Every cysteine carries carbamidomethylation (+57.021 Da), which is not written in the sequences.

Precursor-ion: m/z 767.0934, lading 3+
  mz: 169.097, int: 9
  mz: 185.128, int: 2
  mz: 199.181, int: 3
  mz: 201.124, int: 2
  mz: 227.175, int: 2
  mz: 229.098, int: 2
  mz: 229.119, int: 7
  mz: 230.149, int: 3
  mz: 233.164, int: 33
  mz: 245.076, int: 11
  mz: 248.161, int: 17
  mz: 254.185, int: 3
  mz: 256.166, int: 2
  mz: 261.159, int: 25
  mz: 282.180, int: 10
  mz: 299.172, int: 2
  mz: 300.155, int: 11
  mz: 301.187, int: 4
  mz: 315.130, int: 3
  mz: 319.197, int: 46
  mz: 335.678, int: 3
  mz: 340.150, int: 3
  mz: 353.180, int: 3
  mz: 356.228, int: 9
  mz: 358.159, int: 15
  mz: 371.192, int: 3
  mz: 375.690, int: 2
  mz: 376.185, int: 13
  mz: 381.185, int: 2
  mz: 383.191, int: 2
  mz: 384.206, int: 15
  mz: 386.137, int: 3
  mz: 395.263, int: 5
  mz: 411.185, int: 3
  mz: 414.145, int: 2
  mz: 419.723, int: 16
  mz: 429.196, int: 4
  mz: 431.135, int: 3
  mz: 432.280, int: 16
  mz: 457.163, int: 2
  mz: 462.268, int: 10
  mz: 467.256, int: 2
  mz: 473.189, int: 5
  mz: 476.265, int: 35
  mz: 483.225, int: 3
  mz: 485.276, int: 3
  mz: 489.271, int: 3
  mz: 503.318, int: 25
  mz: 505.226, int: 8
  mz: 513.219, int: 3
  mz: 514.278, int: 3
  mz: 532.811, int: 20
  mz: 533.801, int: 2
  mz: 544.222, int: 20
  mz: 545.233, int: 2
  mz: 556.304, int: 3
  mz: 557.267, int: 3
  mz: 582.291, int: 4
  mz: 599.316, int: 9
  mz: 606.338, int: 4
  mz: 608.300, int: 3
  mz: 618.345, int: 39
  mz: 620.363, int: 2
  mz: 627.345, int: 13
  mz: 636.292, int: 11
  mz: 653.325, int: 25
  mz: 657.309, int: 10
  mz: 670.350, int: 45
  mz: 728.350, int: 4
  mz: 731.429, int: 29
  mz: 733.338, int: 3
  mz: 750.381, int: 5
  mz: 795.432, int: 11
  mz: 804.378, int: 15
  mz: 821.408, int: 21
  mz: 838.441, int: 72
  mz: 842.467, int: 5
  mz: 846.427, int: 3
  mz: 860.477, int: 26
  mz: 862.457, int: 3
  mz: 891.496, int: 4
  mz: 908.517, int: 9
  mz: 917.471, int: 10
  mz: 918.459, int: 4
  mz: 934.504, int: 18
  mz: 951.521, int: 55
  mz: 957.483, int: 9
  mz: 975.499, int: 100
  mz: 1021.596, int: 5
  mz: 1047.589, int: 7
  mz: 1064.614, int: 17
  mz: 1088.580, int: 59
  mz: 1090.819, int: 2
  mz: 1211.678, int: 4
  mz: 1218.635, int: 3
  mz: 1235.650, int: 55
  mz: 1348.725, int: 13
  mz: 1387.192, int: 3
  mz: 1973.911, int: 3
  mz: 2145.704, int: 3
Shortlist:
1) [Carbamyl]-LAKENAPAIIFIDEIDAIATK | 0.99
Modifications: carbamylation on the N-terminus
Molecular formula: C104H171N25O33
Monoisotopic mass: 2298.2471 Da
Precursor mass error: +4.9 ppm
Protein's organism: Homo sapiens
Neutral mass: 2298.258 Da
Annotated peaks: 248.161 [y2], 319.197 [y3], 432.280 [y4], 503.318 [y5], 618.345 [y6], 731.429 [y7], 860.477 [y8], 975.499 [y9], 1088.580 [y10], 1235.650 [y11], 1348.725 [y12], 356.228 [b3], 485.276 [b4], 599.316 [b5], 670.350 [b6], 335.678 [b6^2+], 384.206 [b7^2+], 838.441 [b8], 419.723 [b8^2+], 951.521 [b9], 476.265 [b9^2+], 1064.614 [b10], 532.811 [b10^2+], 1211.678 [b11], 606.338 [b11^2+], 934.504 [b17^2+], 230.149 [y2-H2O], 301.187 [y3-H2O], 842.467 [y8-H2O], 957.483 [y9-H2O], 1218.635 [y11-NH3], 467.256 [b4-H2O], 582.291 [b5-NH3], 653.325 [b6-NH3], 750.381 [b7-NH3], 375.690 [b7-NH3^2+], 821.408 [b8-NH3], 1047.589 [b10-NH3], 169.097 [internal-AP], 185.128 [internal-AI], 199.181 [internal-II-CO], 201.124 [internal-ID-CO], 227.175 [internal-II], 229.119 [internal-ID], 233.164 [internal-IF-CO], 245.076 [internal-DE], 256.166 [internal-AIA], 261.159 [internal-IF], 282.180 [internal-PAI], 300.155 [internal-IDA], 315.130 [internal-ENA], 340.150 [internal-IDE-H2O], 358.159 [internal-IDE], 371.192 [internal-DAIA], 376.185 [internal-FID], 395.263 [internal-PAII], 429.196 [internal-EIDA], 473.189 [internal-DEID], 489.271 [internal-IFID], 505.226 [internal-FIDE]

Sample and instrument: The sample was taken from Homo sapiens. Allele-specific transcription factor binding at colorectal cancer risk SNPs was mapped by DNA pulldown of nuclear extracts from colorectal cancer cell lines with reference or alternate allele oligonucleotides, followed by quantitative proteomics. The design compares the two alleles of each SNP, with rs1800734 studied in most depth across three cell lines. Digested with trypsin. Fragmentation type: HCD.